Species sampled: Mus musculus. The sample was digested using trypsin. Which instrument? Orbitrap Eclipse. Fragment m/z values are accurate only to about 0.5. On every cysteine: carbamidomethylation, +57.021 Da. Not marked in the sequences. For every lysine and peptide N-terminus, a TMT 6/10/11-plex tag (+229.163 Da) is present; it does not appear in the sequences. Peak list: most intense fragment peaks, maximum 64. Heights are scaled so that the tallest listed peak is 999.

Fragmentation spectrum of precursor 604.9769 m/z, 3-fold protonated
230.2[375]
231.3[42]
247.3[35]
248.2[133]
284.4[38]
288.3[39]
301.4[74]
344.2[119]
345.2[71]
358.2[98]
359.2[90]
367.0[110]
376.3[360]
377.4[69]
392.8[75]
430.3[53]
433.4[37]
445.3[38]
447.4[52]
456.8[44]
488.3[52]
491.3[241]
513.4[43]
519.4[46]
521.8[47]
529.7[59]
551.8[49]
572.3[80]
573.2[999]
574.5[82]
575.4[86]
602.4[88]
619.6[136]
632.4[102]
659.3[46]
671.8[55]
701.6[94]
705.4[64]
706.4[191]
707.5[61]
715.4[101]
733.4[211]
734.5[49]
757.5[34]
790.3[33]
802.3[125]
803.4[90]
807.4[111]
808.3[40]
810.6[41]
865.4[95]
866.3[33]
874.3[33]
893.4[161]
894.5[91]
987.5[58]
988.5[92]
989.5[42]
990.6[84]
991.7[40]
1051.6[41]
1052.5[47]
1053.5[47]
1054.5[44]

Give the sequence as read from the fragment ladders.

The precursor ion (m/z 604.9769, charge 3+) has a neutral mass of 1811.909 Da.

y series | from C-terminus | start H2O + H+ (19.018):
y1 376.3: +357.3 = K(+229.16)
y2 491.3: +115.0 = D
y4 706.4: +215.1 = maybe N + T, or Q + S; order not shown
y5 807.4: +101.0 = T
Subtracting the last y ion from MH+: 1005.5 = a gap, not read here

b ladder (N-terminus first), start = proton (1.007):
b1 344.2: +343.2 = N with the terminal +229.16
b3 488.3: +144.1 = maybe G + S; order not shown
b4 575.4: +87.1 = S
b5 632.4: +57.0 = G
b6 733.4: +101.0 = T
b7 893.4: +160.0 = C(+57.02)

The complement of y 807.4 lies 113.1 from b 893.4: L/I

Putting the steps together: N[144.1]SGTCLT[215.1]DK. This is not a full sequence. Mass does not tell L from I, so L stands for either.

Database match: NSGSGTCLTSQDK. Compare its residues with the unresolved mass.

SG accounts for the 144.1 gap (calc. 144.053).
SQ accounts for the 215.1 gap (calc. 215.091).
Peptide mass: 1811.909 Da (calculated).

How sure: 99%
Ions assigned:
| m/z | ion |
|---|---|
| 344.2 | b1+ |
| 358.2 | b6-H2O++ or y1-H2O+ |
| 367.0 | b6++ |
| 376.3 | y1+ |
| 377.4 | y1+ isotope |
| 447.4 | b7++ |
| 488.3 | b3+ |
| 491.3 | y2+ |
| 575.4 | b4+ |
| 602.4 | y3-NH3+ |
| 632.4 | b5+ |
| 706.4 | y4+ |
| 707.5 | y4+ isotope |
| 715.4 | b6-H2O+ |
| 733.4 | b6+ |
| 734.5 | b6+ isotope |
| 807.4 | y5+ |
| 808.3 | y5+ isotope |
| 893.4 | b7+ |
| 894.5 | b7+ isotope |
| 988.5 | b8-H2O+ |